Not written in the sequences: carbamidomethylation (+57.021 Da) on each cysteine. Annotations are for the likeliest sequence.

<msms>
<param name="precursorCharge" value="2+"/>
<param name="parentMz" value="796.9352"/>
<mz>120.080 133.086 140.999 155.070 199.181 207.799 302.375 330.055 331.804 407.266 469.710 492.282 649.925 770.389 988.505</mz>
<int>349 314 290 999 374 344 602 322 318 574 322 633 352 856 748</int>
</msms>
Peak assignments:
  770.389 y(7)
  988.505 y(9) +FA
  492.282 b(5)
  120.080 immonium F
Shortlist:
1) [-17.0265]-QPLIGLFAPGNMPVR 60%

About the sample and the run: enzyme=trypsin. The peptides were measured on Orbitrap Fusion. Note that fragments of known charge are reported as if singly charged.